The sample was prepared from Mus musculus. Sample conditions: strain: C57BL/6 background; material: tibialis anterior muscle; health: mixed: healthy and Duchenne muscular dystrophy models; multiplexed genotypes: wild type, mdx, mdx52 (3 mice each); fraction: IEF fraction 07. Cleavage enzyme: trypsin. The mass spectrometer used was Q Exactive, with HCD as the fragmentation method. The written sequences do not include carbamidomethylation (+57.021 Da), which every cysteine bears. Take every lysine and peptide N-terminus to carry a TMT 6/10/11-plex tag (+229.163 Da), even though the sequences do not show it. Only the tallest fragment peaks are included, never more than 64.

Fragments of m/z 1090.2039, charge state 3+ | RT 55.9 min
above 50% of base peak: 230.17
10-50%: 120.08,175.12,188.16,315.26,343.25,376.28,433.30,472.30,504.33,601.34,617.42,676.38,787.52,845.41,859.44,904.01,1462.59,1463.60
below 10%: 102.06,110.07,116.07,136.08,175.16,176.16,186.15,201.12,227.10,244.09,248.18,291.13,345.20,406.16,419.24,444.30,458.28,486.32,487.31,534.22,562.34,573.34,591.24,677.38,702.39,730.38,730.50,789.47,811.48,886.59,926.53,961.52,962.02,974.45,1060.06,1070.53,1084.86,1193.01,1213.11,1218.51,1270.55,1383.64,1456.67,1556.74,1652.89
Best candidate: LEEEDEDEEDGERGCTFLVGLIQK (near certain)
Molecular formula: C133[13C]8H224N32[15N]2O52S
Calculated monoisotopic mass: 3267.5859 Da
Error: +1.2 ppm
Neutral mass: 3267.590 Da
Ion assignments: 102.06 is immonium E; 120.08 is immonium F; 230.17 is cleaved tag; 315.26 is a1; 343.25 is b1; 376.28 is y1; 444.30 is a2; 472.30 is b2; 486.32 is y2-H2O; 487.31 is y2-NH3; 504.33 is y2; 573.34 is a3; 601.34 is b3; 617.42 is y3; 702.39 is a4; 730.38 is b4; 730.50 is y4; 787.52 is y5; 845.41 is b5; 886.59 is y6; 904.01 is y14(2+); 961.52 is y15(2+); 962.02 is y15(2+)+i; 974.45 is b6; 1218.51 is b8; 1462.59 is b10; 1463.60 is b10+i